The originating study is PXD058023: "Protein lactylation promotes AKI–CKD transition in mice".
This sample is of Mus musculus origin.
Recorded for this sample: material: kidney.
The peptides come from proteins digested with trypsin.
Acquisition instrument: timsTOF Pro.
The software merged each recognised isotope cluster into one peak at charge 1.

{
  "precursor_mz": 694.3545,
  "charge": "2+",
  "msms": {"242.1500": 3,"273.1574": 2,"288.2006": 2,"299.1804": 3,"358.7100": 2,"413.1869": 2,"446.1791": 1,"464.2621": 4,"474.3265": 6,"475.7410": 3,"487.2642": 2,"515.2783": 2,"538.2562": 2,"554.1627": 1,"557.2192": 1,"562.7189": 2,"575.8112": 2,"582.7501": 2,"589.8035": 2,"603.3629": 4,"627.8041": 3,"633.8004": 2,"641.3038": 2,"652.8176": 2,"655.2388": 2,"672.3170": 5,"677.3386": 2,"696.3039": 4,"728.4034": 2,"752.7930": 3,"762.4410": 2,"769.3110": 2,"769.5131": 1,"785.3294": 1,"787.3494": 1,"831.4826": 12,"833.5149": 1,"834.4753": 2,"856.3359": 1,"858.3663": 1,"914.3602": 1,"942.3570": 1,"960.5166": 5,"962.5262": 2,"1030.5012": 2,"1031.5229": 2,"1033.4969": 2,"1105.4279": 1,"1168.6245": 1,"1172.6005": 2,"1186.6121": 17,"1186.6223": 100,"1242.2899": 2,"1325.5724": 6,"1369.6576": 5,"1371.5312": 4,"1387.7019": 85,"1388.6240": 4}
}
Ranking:
  SNPEEEVELK[hydroxyisobutyryl]K [tentative, 60%]
  SNPEEEVELKK[hydroxyisobutyryl] [speculative, 25%]
Source protein: BAG family molecular chaperone regulator 1 (Bag1, Q60739)
Organism: Mus musculus
Labelled peaks under the best match:
- 474.3265: y3
- 557.2192: b5
- 603.3629: y4
- 785.3294: b7
- 831.4826: y6
- 914.3602: b8
- 960.5166: y7
- 1168.6245: y9-H2O
- 1186.6223: y9